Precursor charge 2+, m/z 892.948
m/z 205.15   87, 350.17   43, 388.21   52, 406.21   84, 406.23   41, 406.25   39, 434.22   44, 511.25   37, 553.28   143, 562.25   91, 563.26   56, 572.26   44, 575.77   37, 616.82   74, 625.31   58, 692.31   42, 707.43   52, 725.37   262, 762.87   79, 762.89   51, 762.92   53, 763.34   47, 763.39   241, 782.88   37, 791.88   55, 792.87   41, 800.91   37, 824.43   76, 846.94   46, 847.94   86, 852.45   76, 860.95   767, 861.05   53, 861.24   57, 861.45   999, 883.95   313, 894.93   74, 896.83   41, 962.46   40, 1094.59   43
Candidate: M[+15.9949]LTAEEKAAVTAFW[+15.9949]GK
Conf.: 0.35
Identified fragments: 406.21 is y3+, 553.28 is y4+, 562.25 is b5+, 616.82 is b12++, 725.37 is y6+, 762.89 is y14++, 782.88 is b14-NH3++, 824.43 is y7+, 860.95 is precursor-CH4SO++, 861.45 is precursor-CH4SO++ isotope, 883.95 is precursor-H2O++, 1094.59 is y10+

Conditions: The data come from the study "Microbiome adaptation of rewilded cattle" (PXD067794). Taxon: Bos taurus. Sample details: material: feces; setting: rewilded free-ranging herd, forest and coastal foraging; extract: microbial cell protein, in-gel tryptic digest. The protein sample was treated with trypsin for digestion. The mass spectrometer was timsTOF Pro.